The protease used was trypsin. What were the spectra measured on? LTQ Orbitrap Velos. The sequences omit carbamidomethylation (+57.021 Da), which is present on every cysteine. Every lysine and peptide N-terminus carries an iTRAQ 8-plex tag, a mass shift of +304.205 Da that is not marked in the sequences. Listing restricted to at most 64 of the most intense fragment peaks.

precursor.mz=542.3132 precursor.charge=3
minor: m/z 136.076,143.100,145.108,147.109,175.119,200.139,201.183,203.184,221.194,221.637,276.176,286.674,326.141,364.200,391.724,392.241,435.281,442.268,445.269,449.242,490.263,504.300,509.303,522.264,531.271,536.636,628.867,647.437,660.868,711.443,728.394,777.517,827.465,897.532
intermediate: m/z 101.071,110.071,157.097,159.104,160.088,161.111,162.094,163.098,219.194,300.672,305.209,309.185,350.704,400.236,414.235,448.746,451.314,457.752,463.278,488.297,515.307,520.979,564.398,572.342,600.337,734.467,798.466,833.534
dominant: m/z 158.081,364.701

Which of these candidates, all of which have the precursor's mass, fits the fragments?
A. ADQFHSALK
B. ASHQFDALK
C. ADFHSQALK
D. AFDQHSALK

B, ASHQFDALK.

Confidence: fairly confident
Explained peaks: 101.071 imm. Q | 110.071 imm. H | 300.672 b3(2+) | 305.209 cleaved tag | 364.701 b4(2+) | 435.281 a2 | 445.269 b2-18 | 451.314 y1 | 463.278 b2 | 522.264 b7-18(2+) | 531.271 b7(2+) | 536.636 parent-17(3+) | 564.398 y2 | 572.342 a3 | 600.337 b3 | 728.394 b4 | 897.532 y5